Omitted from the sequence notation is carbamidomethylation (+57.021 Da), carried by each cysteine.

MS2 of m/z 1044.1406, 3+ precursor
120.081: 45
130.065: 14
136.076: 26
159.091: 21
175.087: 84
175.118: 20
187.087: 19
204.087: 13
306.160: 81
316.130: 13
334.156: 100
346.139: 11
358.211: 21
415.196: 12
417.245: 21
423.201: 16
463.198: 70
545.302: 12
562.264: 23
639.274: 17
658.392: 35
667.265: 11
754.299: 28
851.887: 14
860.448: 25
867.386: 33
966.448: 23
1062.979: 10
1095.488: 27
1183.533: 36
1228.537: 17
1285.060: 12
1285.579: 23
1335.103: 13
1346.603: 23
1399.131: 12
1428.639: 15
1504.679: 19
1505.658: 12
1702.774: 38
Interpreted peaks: 120.081 imm. F; 136.076 imm. Y; 159.091 imm. W; 175.118 y1+; 306.160 a2+; 316.130 WE internal; 334.156 b2+; 415.196 WEV internal; 417.245 y3+; 423.201 HGID internal; 463.198 b3+; 545.302 y4+; 562.264 b4+; 658.392 y5+; 851.887 y15++; 860.448 y7+; 1062.979 y19++; 1228.537 y22++; 1285.060 y23++; 1399.131 y25++; 1428.639 b12+; 1504.679 y13+; 1702.774 y15+
Interpretation: FWEVISDEHGIDPTGS[Formyl]YHGDSDLQLER
Probability correct: 30%
Runners-up: FWEVISDEHGIDPT[Formyl]GSYHGDSDLQLER 5%
Precursor neutral mass: 3129.400 Da

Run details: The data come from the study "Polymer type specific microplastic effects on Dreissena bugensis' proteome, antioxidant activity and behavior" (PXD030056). The sample was taken from Dreissena rostriformis bugensis. Sample conditions: material: digestive gland. The proteins had been digested by trypsin. Instrument: Q Exactive HF-X.